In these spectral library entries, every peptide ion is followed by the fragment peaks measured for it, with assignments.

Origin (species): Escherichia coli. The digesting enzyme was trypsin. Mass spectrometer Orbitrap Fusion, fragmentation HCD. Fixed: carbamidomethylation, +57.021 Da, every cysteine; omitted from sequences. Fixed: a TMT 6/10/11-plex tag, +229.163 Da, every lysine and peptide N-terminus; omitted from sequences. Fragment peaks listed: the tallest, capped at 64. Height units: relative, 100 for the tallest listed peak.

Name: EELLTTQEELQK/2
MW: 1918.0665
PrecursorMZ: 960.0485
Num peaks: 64
112.799 5
112.814 6
112.894 5
118.993 5
119.020 4
119.059 5
125.224 4
125.680 5
125.723 5
125.737 4
125.787 5
132.962 5
133.048 5
133.064 4
140.942 5
140.964 5
149.636 4
159.112 4
159.139 5
159.215 6
169.495 5
169.565 4
176.166 6
181.250 14
181.610 100
188.166 8
190.384 5
230.176 49
329.182 7
331.224 17 a1
336.825 5
359.219 22 b1
376.282 28 y1
428.839 4
460.266 13 a2
488.261 39 b2
502.602 5
504.340 13 y2
528.272 5
535.817 4
573.350 10 a3
601.346 31 b3
617.424 11 y3
714.429 20 b4
747.474 6
811.375 5
815.477 7 b5
816.481 10
899.514 5
903.393 4
917.529 7
938.535 6
945.126 4
951.541 13 parent-NH3++
1105.617 6
1174.623 8
1204.471 6
1205.661 7 y8
1206.661 12
1303.675 10
1319.751 12
1418.399 5
1724.695 5
1761.954 26
Reliability: 99%

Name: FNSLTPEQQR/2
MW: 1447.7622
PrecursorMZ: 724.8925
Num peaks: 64
143.403 3
158.092 4 y1-NH3
175.119 17 y1
176.166 4
188.166 4
199.108 3 internal-TP
212.066 3
227.102 6 internal-PE
229.093 7
230.176 34
240.098 3
244.129 3
286.151 4 y2-NH3
303.177 3 y2
349.250 10
355.161 8 internal-PEQ
360.133 3
377.245 13
380.156 3
396.199 4
397.183 3
414.209 3 y3-NH3
426.144 3
431.236 15 y3
443.171 3
463.293 3
483.220 4 internal-PEQQ
491.288 11
550.325 5
578.320 17
597.299 2
623.278 4
640.304 13 y5-NH3
657.331 16 y5
663.409 7
673.393 2 b4-H2O
691.403 22 b4
702.878 13
706.329 8
714.352 3
715.886 7 parent-H2O++
716.378 15 parent-NH3++
741.353 3 y6-NH3
748.424 8
758.378 8 y6
764.456 5
774.440 6 b5-H2O
792.451 38 b5
819.413 2
871.462 6 y7
876.434 14
958.494 10 y8
989.518 6
990.550 4 a7
1018.545 12 b7
1055.511 3 y9-NH3
1072.536 19 y9
1090.566 6
1146.604 5 b8
1219.605 13
1246.617 9
1272.631 3
1273.616 12
1290.641 100
Reliability: 99%